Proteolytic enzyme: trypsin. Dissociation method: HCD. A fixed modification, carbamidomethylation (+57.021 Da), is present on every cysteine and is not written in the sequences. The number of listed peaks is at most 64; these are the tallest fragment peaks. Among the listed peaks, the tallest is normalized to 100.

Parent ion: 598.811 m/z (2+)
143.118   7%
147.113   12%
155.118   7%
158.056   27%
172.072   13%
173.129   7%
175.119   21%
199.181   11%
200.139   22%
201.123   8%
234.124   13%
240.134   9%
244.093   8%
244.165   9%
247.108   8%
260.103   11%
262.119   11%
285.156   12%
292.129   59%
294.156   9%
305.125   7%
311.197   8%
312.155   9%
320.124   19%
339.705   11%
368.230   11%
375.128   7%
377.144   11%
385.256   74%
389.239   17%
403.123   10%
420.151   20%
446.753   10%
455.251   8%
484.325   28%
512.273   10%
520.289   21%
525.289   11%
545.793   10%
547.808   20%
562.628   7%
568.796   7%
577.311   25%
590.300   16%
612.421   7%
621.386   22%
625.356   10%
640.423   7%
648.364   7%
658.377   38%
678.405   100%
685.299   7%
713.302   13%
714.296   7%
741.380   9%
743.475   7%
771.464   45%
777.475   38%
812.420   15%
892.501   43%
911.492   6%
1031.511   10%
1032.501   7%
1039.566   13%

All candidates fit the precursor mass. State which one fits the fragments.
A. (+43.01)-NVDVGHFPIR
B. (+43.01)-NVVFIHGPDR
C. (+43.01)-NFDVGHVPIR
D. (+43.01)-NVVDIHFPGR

C, sequence (+43.01)-NFDVGHVPIR. The b and y ion matches total 5 for A, 4 for B, 17 for C and 4 for D.

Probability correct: 99%
Peak assignments: 175.119 (y(1)); 385.256 (y(3)); 484.325 (y(4)); 621.386 (y(5)); 311.197 (y(5)^2); 678.405 (y(6)); 339.705 (y(6)^2); 777.475 (y(7)); 389.239 (y(7)^2); 892.501 (y(8)); 446.753 (y(8)^2); 1039.566 (y(9)); 520.289 (y(9)^2); 158.056 (b(1)); 305.125 (b(2)); 420.151 (b(3)); 713.302 (b(6)); 368.230 (y(3)-17); 403.123 (b(3)-17); 590.300 (precursor-17^2); 294.156 (internal VGH)